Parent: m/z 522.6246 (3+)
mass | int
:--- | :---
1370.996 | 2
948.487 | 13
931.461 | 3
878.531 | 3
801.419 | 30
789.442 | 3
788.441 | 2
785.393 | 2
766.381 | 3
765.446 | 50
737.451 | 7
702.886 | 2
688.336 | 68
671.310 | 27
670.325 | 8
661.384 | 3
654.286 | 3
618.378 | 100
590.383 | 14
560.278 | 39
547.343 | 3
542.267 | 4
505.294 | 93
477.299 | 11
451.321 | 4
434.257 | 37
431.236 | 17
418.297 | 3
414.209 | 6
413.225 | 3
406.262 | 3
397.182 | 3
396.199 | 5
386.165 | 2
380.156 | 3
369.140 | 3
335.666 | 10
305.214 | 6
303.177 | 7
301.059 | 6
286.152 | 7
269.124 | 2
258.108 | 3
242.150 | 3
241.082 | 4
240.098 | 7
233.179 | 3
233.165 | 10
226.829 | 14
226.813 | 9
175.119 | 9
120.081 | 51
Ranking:
1) [TMTpro]-EAIFIQEQQR: very strong
Modifications: a TMTpro tag on the N-terminus
Formula: C63[13C]7H113N17[15N]2O21
Bonds covered: 9 of 9
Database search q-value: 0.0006
Organism: Bdellovibrio bacteriovorus
Precursor neutral mass: 1564.852 Da
Residues whose order the peaks leave open: none
Assignments: 120.081 is immonium F, 175.119 is y1, 240.098 is internal-QE-H2O, 242.150 is internal-IQ, 258.108 is internal-QE, 286.152 is y2-NH3, 303.177 is y2, 305.214 is whole tag, 335.666 is y5-H2O++, 386.165 is internal-QEQ, 406.262 is a1, 413.225 is y3-H2O, 414.209 is y3-NH3, 431.236 is y3, 434.257 is b1, 477.299 is a2, 505.294 is b2, 542.267 is y4-H2O, 560.278 is y4, 590.383 is a3, 618.378 is b3, 670.325 is y5-H2O, 671.310 is y5-NH3, 688.336 is y5, 737.451 is a4, 765.446 is b4, 801.419 is y6, 878.531 is b5, 931.461 is y7-NH3, 948.487 is y7

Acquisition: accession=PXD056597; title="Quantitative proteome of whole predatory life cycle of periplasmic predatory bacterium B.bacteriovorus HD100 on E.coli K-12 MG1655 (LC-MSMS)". Sampled organism(s): Bdellovibrio bacteriovorus HD100. Sample details: strain: HD100 and K-12 MG1655; material: cell pellet; genotype: wild type; medium: Ca/HEPES buffer. enzyme=trypsin. The peptides were measured on Orbitrap Fusion Lumos.